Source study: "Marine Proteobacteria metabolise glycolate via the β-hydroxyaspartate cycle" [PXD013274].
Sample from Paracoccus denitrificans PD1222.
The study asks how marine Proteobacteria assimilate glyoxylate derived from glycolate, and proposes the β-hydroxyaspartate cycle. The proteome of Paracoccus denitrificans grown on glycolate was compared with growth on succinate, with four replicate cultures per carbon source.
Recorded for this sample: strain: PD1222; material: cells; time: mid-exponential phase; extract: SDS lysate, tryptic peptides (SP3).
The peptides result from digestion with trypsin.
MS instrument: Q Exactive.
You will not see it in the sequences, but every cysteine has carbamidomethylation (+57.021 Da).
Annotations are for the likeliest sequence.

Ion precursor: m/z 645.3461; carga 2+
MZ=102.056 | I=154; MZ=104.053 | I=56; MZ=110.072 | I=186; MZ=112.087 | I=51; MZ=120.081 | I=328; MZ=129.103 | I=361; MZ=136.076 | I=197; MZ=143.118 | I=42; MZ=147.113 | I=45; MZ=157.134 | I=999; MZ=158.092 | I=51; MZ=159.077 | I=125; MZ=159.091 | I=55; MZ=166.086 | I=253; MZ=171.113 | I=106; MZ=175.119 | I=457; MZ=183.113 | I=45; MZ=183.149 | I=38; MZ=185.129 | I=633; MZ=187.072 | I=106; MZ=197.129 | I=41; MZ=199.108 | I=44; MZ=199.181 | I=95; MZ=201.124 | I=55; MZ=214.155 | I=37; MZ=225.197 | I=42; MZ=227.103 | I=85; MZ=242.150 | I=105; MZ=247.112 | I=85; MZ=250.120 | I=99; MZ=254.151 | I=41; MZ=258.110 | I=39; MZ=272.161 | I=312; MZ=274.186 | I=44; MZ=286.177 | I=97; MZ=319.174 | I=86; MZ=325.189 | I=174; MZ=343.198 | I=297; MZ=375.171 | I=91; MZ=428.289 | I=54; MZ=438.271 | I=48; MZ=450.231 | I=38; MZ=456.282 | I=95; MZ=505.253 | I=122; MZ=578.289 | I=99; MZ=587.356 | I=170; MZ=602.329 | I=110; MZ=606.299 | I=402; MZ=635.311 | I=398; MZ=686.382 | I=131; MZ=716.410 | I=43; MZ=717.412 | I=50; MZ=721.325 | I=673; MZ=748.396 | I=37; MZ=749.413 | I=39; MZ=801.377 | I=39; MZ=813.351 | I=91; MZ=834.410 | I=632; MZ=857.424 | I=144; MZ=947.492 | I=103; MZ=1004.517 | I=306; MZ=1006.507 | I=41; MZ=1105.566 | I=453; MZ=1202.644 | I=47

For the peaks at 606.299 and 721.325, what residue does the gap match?
Observed difference: 115.026. Matching residue: aspartate (D). Residue mass: 115.027.

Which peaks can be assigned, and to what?
175.119 y1 +R
319.174 y3 +SG
505.253 y4 +W
606.299 y5 +T
721.325 y6 +D
834.410 y7 +I
947.492 y8 +L
1004.517 y9 +G
1105.566 y10 +T
185.129 b2 +AI
286.177 b3 +T
343.198 b4 +G
456.282 b5 +L
158.092 y1-NH3
325.189 b4-H2O
438.271 b5-H2O
157.134 a2
428.289 a5
143.118 int GL-CO
159.077 int TG
171.113 int GL
254.151 int ITG-H2O
272.161 int ITG
112.087 immonium R-NH3
159.091 immonium W

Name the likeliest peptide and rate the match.
AITGLIDTWSGR (prob. 0.99)